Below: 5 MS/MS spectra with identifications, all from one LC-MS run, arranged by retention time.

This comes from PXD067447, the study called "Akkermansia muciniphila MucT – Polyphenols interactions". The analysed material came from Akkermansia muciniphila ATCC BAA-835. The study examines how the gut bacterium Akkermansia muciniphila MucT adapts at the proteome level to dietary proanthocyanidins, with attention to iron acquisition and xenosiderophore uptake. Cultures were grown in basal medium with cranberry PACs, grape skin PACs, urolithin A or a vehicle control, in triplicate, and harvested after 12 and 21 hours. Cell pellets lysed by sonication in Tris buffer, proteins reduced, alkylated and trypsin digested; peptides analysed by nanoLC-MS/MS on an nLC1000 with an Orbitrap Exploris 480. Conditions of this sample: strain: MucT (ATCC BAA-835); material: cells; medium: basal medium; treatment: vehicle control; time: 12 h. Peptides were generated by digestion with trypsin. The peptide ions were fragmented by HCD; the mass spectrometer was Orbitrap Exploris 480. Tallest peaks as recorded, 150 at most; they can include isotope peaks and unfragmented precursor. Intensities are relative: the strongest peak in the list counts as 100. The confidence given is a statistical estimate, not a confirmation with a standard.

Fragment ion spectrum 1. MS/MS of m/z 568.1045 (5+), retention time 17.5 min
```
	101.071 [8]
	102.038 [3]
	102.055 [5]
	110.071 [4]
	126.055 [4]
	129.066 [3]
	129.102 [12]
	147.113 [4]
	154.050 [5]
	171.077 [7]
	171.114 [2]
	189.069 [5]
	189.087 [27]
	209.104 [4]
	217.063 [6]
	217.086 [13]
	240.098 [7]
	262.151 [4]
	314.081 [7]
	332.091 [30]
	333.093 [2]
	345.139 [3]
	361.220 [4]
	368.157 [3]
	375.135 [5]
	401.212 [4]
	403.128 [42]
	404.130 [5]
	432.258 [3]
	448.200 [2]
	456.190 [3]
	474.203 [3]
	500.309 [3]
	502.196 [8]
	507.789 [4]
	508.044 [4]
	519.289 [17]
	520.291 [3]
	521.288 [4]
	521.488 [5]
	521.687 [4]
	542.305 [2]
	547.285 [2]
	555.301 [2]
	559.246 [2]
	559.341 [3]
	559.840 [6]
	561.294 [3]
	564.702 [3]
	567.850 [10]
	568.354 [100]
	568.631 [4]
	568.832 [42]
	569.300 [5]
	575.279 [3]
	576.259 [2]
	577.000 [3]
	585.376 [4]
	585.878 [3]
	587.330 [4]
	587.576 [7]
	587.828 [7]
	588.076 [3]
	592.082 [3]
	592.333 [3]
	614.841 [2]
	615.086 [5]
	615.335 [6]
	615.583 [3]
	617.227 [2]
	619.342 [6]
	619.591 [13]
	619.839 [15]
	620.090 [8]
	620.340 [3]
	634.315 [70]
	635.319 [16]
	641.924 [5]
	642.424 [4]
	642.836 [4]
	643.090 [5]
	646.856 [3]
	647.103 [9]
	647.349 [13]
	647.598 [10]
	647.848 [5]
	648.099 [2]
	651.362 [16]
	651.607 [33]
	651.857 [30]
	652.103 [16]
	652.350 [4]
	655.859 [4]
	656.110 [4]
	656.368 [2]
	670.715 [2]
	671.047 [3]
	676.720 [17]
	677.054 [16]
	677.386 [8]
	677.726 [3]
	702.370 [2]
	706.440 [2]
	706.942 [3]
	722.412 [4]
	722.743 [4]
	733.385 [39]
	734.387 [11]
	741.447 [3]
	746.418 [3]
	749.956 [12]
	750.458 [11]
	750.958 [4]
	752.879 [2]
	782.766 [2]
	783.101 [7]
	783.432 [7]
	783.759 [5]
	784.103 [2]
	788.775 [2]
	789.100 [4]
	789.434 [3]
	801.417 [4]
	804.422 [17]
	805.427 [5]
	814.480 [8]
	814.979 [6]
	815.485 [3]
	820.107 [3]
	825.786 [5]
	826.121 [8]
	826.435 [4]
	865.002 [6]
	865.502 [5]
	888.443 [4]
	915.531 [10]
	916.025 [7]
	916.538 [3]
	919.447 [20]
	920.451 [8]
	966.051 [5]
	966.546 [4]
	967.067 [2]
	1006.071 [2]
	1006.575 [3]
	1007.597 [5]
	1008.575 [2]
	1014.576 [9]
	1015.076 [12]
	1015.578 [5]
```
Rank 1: SEQQQAHPTTTESELIAVRRDKLAK [very strong]
Mods: none; Error: +0.8 ppm; Bond coverage: 14 of 24; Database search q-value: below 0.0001; Measured neutral mass: 2835.486 Da
Fragment annotation: 101.071 imm Q, 102.055 imm E, 110.071 imm H, 129.102 y1-H2O, 147.113 y1, 189.087 a2, 217.086 b2, 345.139 b3, 500.309 y13^3+, 564.702 parent-NH3^5+, 577.000 y15^3+, 585.376 y10^2+, 585.878 y10^2+ M+1, 641.924 y11^2+, 642.424 y11^2+ M+1, 676.720 y18^3+, 677.054 y18^3+ M+1, 677.386 y18^3+ M+2, 677.726 y18^3+ M+3, 706.440 y12^2+, 706.942 y12^2+ M+1, 722.412 y19^3+, 722.743 y19^3+ M+1, 741.447 y13-NH3^2+, 749.956 y13^2+, 750.458 y13^2+ M+1, 750.958 y13^2+ M+2, 788.775 y21^3+, 814.480 y14^2+, 814.979 y14^2+ M+1, 815.485 y14^2+ M+2, 865.002 y15^2+, 865.502 y15^2+ M+1, 915.531 y16^2+, 916.025 y16^2+ M+1, 966.051 y17^2+, 966.546 y17^2+ M+1, 1006.071 y18-NH3^2+, 1006.575 y18-NH3^2+ M+1, 1014.576 y18^2+, 1015.076 y18^2+ M+1, 1015.578 y18^2+ M+2

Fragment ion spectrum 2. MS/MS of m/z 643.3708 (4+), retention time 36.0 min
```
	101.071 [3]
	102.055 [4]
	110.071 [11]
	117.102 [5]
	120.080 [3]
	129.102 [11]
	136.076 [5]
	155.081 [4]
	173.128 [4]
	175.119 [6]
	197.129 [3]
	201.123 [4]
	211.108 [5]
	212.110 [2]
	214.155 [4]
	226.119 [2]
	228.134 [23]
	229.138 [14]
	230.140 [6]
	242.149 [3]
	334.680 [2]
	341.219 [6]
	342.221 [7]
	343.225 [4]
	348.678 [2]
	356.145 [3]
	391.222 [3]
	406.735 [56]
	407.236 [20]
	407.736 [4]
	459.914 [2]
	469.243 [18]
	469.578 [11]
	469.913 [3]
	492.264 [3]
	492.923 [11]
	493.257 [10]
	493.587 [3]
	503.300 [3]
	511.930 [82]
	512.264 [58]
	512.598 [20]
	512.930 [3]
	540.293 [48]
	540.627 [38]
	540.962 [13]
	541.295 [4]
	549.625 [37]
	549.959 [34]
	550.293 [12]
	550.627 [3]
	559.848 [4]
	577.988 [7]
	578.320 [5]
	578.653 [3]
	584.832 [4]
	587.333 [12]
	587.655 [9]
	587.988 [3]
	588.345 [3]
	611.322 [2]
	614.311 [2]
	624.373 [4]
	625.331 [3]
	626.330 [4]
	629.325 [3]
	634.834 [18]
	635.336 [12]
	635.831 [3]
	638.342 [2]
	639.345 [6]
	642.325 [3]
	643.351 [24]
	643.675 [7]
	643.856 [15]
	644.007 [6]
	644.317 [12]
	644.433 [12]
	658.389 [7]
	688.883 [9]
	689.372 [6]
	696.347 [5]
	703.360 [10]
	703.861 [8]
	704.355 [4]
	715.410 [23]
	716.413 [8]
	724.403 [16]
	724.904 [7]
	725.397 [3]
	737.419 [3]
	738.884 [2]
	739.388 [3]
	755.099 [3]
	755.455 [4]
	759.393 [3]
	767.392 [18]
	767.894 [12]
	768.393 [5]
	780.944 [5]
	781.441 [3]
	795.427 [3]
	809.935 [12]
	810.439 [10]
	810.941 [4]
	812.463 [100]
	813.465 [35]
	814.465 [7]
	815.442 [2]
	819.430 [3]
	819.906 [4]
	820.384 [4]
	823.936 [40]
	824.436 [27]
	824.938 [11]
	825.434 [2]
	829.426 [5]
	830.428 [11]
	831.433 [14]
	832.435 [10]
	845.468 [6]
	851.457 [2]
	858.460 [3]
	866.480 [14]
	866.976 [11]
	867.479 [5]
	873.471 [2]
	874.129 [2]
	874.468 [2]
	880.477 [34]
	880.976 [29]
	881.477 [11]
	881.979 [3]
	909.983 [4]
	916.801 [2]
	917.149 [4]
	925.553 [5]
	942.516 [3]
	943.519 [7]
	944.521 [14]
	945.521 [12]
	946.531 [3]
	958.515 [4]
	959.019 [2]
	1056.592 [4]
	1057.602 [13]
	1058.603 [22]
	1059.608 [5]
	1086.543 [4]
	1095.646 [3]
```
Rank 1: RQEEIVRDLEHAGLLPGAGKLIR [strong]
Mods: none; Error: +3.4 ppm; Bond coverage: 7 of 22; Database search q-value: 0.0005; Measured neutral mass: 2569.454 Da
Fragment annotation: 101.071 imm Q, 102.055 imm E, 110.071 imm H, 175.119 y1, 226.119 PGA internal, 242.149 AGL internal, 469.243 b11^3+, 469.578 b11^3+ M+1, 469.913 b11^3+ M+2, 492.923 b12^3+, 493.257 b12^3+ M+1, 493.587 b12^3+ M+2, 511.930 b13^3+, 512.264 b13^3+ M+1, 512.598 b13^3+ M+2, 512.930 b13^3+ M+3, 549.625 b14^3+, 549.959 b14^3+ M+1, 550.293 b14^3+ M+2, 550.627 b14^3+ M+3, 634.834 b10^2+, 635.336 b10^2+ M+1, 703.360 b11^2+, 703.861 b11^2+ M+1, 738.884 b12^2+, 739.388 b12^2+ M+1, 767.392 b13^2+, 767.894 b13^2+ M+1, 768.393 b13^2+ M+2, 823.936 b14^2+, 824.436 b14^2+ M+1, 824.938 b14^2+ M+2, 825.434 b14^2+ M+3, 880.477 b15^2+, 880.976 b15^2+ M+1, 881.477 b15^2+ M+2, 881.979 b15^2+ M+3

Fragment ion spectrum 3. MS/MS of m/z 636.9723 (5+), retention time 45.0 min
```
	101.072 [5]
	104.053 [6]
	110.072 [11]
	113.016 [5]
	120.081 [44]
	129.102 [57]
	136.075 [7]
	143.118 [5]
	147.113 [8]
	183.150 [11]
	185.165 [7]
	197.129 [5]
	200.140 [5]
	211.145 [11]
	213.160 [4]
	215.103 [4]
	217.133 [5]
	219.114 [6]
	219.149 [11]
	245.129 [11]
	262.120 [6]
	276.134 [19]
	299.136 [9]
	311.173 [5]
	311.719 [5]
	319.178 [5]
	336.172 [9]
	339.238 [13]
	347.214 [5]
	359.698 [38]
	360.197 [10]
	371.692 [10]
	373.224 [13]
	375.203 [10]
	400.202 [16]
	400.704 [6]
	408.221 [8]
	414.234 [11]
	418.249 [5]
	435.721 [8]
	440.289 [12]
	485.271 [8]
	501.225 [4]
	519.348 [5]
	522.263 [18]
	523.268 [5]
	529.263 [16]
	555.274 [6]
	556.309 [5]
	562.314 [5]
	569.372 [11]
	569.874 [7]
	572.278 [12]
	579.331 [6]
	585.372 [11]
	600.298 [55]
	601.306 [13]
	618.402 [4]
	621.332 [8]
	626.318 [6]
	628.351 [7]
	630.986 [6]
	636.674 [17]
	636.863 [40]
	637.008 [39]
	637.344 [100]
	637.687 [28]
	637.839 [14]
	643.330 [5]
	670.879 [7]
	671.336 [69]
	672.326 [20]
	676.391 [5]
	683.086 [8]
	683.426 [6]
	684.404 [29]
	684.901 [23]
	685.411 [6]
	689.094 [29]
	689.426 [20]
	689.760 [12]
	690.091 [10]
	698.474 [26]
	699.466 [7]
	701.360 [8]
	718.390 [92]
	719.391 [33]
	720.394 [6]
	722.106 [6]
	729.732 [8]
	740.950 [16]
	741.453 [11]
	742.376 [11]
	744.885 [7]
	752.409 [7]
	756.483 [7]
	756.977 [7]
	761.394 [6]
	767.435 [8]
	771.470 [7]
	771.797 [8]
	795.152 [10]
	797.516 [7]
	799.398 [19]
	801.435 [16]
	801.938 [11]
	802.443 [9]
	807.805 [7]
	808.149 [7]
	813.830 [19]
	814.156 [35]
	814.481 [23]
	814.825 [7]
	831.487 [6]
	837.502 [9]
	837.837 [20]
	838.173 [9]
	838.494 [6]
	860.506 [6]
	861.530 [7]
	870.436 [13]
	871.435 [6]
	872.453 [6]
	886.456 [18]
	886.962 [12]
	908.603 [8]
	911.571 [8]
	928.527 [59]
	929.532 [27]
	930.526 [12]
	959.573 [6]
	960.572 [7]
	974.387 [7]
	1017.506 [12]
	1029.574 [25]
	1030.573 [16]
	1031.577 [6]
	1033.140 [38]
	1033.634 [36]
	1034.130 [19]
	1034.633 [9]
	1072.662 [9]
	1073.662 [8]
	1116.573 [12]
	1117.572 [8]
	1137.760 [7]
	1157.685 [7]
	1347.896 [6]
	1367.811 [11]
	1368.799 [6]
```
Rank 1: DAKVDAAAGAFVPFKLVLPLKTPIPVNFNK [very strong]
Mods: none; Error: +4.4 ppm; Bond coverage: 22 of 29; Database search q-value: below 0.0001; Measured neutral mass: 3179.825 Da
Fragment annotation: 120.081 imm F, 129.102 y1-H2O, 147.113 y1, 183.150 LP-CO internal, 185.165 LV-CO internal, 197.129 VP internal, 200.140 AK internal, 211.145 LP internal, 213.160 LV internal, 215.103 VD internal, 217.133 PF-CO internal, 219.114 AF internal, 245.129 PF internal, 262.120 NF internal, 276.134 GAF internal, 311.173 y5^2+, 336.172 b7^2+, 339.238 PLK internal, 359.698 y6^2+, 360.197 y6^2+ M+1, 371.692 b8^2+, 373.224 PFK internal, 375.203 GAFV internal, 400.202 b9^2+, 400.704 b9^2+ M+1, 408.221 y3, 414.234 b4, 435.721 b10^2+, 440.289 PLKT internal, 522.263 y4, 523.268 y4 M+1, 529.263 b5, 579.331 y10^2+, 600.298 b6, 601.306 b6 M+1, 621.332 y5, 671.336 b7, 672.326 b14-NH3^2+, 684.404 y12^2+, 684.901 y12^2+ M+1, 689.094 y18^3+, 689.426 y18^3+ M+1, 689.760 y18^3+ M+2, 690.091 y18^3+ M+3, 701.360 y6-NH3, 718.390 y6, 719.391 y6 M+1, 720.394 y6 M+2, 722.106 y19^3+, 740.950 y13^2+, 741.453 y13^2+ M+1, 742.376 b8, 744.885 b15^2+, 799.398 b9, 801.435 b16^2+, 801.938 b16^2+ M+1, 802.443 b16^2+ M+2, 813.830 y22^3+, 831.487 y7, 837.502 y23^3+, 837.837 y23^3+ M+1, 838.173 y23^3+ M+2, 870.436 b10, 871.435 b10 M+1, 928.527 y8, 929.532 y8 M+1, 1017.506 b11, 1029.574 y9, 1030.573 y9 M+1, 1031.577 y9 M+2, 1033.140 y18^2+, 1033.634 y18^2+ M+1, 1034.130 y18^2+ M+2, 1034.633 y18^2+ M+3, 1116.573 b12, 1117.572 b12 M+1, 1157.685 y10, 1367.811 y12

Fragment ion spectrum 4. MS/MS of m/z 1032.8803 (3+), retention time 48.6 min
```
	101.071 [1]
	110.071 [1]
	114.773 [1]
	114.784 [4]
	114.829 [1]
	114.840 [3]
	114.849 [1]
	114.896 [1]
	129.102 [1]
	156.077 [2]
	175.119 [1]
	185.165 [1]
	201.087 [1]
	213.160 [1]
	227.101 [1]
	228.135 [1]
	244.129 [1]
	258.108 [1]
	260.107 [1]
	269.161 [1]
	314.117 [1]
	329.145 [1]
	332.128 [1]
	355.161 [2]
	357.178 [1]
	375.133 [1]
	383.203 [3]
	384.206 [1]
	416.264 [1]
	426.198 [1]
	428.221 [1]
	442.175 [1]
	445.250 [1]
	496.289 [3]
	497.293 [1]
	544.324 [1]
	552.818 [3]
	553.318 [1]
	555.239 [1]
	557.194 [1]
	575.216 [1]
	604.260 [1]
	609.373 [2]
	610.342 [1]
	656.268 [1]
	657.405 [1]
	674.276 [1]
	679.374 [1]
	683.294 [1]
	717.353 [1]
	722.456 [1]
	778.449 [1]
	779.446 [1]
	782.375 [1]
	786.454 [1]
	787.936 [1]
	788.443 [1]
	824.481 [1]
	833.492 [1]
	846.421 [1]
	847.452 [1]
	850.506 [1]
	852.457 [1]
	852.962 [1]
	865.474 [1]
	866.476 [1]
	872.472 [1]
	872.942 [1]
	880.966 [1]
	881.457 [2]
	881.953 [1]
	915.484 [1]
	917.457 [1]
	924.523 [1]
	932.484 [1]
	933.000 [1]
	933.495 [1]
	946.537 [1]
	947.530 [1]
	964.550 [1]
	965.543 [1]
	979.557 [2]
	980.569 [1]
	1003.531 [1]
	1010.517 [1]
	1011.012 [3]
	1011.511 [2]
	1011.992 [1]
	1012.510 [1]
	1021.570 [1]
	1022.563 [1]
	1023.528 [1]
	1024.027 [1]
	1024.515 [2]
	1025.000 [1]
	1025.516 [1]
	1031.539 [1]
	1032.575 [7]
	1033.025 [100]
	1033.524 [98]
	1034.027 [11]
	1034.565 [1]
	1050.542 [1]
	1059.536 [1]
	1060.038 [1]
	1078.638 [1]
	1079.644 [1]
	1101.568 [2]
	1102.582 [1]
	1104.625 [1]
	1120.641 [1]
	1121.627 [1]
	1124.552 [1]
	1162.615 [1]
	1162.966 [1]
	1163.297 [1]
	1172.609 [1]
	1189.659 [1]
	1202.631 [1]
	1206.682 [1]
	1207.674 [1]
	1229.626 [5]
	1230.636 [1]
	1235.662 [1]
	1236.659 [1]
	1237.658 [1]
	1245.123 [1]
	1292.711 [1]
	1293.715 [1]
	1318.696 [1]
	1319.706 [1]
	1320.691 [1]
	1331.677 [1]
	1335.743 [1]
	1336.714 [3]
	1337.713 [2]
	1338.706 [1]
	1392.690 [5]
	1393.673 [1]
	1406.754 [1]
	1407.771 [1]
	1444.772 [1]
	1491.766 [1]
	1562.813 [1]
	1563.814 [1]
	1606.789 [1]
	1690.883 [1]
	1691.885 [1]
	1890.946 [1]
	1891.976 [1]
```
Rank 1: VILTDHVSVGVDTPEQAEQVEQILLNIH [very strong]
Mods: none; Error: +1.7 ppm; Bond coverage: 22 of 27; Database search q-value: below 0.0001; Measured neutral mass: 3095.619 Da
Fragment annotation: 101.071 imm Q, 110.071 imm H, 156.077 y1, 185.165 a2, 213.160 b2, 244.129 SVG internal, 269.161 y2, 329.145 EQA internal, 355.161 PEQ internal, 357.178 EQV internal, 383.203 y3, 384.206 y3 M+1, 426.198 PEQA internal, 496.289 y4, 497.293 y4 M+1, 555.239 PEQAE internal, 609.373 y5, 679.374 b6, 722.456 y6, 778.449 b7, 779.446 b7 M+1, 833.492 y7-NH3, 850.506 y7, 865.474 b8, 866.476 b8 M+1, 872.942 b17-NH3^2+, 880.966 y15^2+, 881.457 b17^2+, 881.953 b17^2+ M+1, 946.537 b9-H2O, 964.550 b9, 979.557 y8, 980.569 y8 M+1, 1021.570 b10, 1050.542 b20-H2O^2+, 1059.536 b20^2+, 1060.038 b20^2+ M+1, 1078.638 y9, 1079.644 y9 M+1, 1120.641 b11, 1189.659 y10-NH3, 1206.682 y10, 1207.674 a12, 1235.662 b12, 1236.659 b12 M+1, 1237.658 b12 M+2, 1318.696 b13-H2O, 1319.706 b13-H2O M+1, 1335.743 y11, 1336.714 b13, 1337.713 b13 M+1, 1338.706 b13 M+2, 1406.754 y12, 1562.813 b15, 1563.814 b15 M+1, 1690.883 b16, 1691.885 b16 M+1, 1890.946 b18
Apparently also in the isolation window: TMEELLEDYNRLIAQAR [z=2] - 175.119 y1, 445.250 y4, 604.260 b5, 717.353 b6, 1104.625 y9

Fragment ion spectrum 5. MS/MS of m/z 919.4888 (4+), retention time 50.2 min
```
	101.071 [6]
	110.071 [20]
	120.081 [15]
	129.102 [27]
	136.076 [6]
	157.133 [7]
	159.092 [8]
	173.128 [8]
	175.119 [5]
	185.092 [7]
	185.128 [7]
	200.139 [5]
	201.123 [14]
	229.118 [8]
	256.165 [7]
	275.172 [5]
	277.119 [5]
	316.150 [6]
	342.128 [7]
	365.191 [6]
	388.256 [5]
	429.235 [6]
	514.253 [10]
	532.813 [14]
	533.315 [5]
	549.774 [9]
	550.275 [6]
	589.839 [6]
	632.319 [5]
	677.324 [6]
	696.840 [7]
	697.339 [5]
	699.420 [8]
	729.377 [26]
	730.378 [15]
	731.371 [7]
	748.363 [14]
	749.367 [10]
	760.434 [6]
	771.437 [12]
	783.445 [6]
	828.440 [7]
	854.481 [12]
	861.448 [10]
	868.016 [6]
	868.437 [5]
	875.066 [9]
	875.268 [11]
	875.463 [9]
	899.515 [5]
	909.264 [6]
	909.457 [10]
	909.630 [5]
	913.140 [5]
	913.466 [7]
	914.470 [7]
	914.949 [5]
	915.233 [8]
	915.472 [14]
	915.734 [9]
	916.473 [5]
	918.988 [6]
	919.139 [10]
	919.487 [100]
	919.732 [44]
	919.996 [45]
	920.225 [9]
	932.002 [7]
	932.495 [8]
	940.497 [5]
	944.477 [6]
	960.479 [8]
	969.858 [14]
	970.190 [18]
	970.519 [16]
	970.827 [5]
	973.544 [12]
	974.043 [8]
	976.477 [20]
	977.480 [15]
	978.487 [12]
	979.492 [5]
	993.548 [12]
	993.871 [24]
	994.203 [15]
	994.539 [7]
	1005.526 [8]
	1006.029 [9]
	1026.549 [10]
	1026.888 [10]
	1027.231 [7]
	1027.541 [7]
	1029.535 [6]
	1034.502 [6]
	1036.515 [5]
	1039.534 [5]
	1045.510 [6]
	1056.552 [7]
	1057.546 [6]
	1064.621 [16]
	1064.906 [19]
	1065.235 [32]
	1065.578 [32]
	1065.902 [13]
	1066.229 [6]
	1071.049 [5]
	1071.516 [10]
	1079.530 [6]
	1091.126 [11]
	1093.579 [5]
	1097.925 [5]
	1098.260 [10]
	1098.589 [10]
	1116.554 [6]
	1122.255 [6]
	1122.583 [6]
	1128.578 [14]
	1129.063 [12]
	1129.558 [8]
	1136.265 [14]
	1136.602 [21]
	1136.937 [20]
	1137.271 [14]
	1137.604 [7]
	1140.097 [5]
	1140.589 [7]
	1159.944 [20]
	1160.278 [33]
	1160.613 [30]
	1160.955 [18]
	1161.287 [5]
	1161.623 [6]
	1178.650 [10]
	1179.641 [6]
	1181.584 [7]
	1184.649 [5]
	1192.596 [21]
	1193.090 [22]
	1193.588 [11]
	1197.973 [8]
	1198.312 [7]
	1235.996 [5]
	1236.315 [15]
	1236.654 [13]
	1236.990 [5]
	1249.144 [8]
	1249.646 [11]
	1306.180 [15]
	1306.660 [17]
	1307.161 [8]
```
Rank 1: ALSAVVRDFFGRSQLSQFMDQINPLAELTHKR [strong]
Mods: none; Error: +3.0 ppm; Bond coverage: 11 of 31; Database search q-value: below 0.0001; Measured neutral mass: 3673.926 Da
Fragment annotation: 101.071 imm Q, 110.071 imm H, 120.081 imm F, 157.133 a2, 175.119 y1, 185.128 b2, 532.813 y9^2+, 533.315 y9^2+ M+1, 589.839 y10^2+, 783.445 y6, 854.481 y7, 915.233 parent-NH3^4+, 919.487 parent^4+, 919.732 parent^4+ M+1, 932.002 b17^2+, 1005.526 b18^2+, 1006.029 b18^2+ M+1, 1064.621 y9, 1071.049 b19^2+, 1128.578 b20^2+, 1178.650 y10, 1192.596 b21^2+, 1193.090 b21^2+ M+1, 1193.588 b21^2+ M+2, 1249.144 b22^2+, 1249.646 b22^2+ M+1, 1306.180 b23^2+